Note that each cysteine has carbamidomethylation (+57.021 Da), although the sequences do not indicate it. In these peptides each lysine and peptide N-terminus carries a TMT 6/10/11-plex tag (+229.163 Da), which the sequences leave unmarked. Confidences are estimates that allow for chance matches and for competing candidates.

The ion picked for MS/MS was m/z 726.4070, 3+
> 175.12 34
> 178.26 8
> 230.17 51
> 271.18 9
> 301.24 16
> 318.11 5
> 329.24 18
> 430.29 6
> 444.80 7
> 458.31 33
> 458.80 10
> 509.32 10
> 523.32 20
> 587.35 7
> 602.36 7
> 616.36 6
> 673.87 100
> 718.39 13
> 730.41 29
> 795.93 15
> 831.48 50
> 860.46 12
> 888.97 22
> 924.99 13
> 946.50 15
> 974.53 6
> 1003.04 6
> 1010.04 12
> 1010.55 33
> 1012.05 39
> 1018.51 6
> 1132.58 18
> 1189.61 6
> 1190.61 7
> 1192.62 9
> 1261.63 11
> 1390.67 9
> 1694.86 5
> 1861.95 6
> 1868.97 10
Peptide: VTKEEWDIMEGLIR, 0.99
PTMs: only the fixed ones | Chemical formula: C92[13C]8H163N21[15N]2O28S | Monoisotopic mass: 2176.1968 Da | Explained intensity: 75% | Bond coverage: 12 of 13 | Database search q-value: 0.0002 | Precursor neutral mass: 2176.199 Da
Annotation:
ion	m/z
y_1+	175.12
whole tag	230.17
y_2-NH3+	271.18
a_1+	301.24
MEG internal	318.11
b_1+	329.24
b_2+	430.29
y_4+	458.31
b_4++	458.80
b_5++	523.32
y_5+	587.35
b_6++	616.36
b_7++	673.87
y_6+	718.39
b_8++	730.41
b_9++	795.93
y_7+	831.48
b_10++	860.46
b_11++	888.97
y_13++	924.99
y_8+	946.50
y_9+	1132.58
y_10+	1261.63
y_11+	1390.67

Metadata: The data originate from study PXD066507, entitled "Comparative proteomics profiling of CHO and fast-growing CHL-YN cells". Origin (species): Cricetulus griseus. Sample conditions: tmt channels: CHO-K1-IgG cells, CHL-YN-IgG cells, lung tissue (triplicates); fraction: 12. The proteins underwent trypsin digestion. Instrument = Orbitrap Fusion Lumos; fragmentation = HCD.